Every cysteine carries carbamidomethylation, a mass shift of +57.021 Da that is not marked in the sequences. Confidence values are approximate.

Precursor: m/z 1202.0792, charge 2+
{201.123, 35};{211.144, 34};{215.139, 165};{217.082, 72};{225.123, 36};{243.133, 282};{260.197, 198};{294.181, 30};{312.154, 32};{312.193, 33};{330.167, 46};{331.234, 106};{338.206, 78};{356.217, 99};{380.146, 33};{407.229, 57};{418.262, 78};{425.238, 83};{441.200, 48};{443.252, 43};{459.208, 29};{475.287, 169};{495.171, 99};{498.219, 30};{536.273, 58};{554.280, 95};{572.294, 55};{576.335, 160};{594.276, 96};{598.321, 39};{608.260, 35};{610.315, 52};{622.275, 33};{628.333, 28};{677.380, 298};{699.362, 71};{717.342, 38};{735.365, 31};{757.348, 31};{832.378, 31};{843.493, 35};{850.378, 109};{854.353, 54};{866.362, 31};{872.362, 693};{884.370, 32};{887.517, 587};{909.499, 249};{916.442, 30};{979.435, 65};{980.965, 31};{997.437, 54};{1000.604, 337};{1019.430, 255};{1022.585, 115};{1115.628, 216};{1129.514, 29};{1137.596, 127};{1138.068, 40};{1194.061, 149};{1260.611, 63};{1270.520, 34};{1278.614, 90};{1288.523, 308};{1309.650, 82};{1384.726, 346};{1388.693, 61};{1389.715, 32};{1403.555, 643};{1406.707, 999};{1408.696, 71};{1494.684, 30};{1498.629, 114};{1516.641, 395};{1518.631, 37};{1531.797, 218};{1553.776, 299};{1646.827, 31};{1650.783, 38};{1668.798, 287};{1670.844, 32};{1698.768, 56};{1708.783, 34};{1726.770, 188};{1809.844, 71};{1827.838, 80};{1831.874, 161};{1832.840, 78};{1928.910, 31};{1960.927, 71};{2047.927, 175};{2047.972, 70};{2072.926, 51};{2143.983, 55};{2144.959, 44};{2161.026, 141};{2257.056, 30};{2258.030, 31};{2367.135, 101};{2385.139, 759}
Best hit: ELLSEYDFPGDDIPITTGSALK plus a sodium ion in place of a proton (+21.982 Da), site not determined (confidence 0.90)
Source protein: Elongation factor Tu (tuf, B1XI63)
Ions assigned:
872.362  b7
1403.555  b12
887.517  y9
1516.641  b13
1384.726  y14
1000.604  y10
1288.523  b11
677.380  y7
1668.798  y16
243.133  b2
1019.430  b8
1531.797  y15
1115.628  y11
260.197  y2
1726.770  b15
2047.927  y19
475.287  y5
215.139  a2
1831.874  y17
576.335  y6
2161.026  y20
1498.629  b13-H2O
331.234  y3
356.217  b3
554.280  b5-H2O
425.238  b4-H2O
1827.838  b16
338.206  b3-H2O
418.262  y4
217.082  int. SE
1960.927  y18
2143.983  b20
572.294  b5
854.353  b7-H2O
2072.926  b19
441.200  int. DDIP
330.167  int. LSE
443.252  b4
717.342  b6-H2O
1650.783  y16-H2O
225.123  b2-H2O
201.123  int. LS
211.144  int. IP
1270.520  b11-H2O
1708.783  b15-H2O
312.193  int. PIT
380.146  int. SEY
312.154  int. LSE-H2O
735.365  b6
980.965  y18++
916.442  y17++
498.219  int. PGDDI
2257.056  b21
294.181  int. PIT-H2O

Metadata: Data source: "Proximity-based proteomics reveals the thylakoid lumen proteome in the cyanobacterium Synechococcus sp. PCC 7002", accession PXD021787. The study's record names Synechococcus sp. and Picosynechococcus sp. PCC 7002. Sample conditions: strain: PCC 7002; material: cells; medium: A+ medium, 37 °C, continuous light; treatment: biotin-phenol 2.5 mM 30 min then H2O2 10 mM 1 min (APEX2 labelling); extract: streptavidin enrichment of biotinylated proteins, on-bead trypsin digest. The protease used was trypsin. The instrument in this experiment was Q Exactive HF-X. Fragment m/z values are singly charged equivalents where a charge could be assigned, and as recorded otherwise.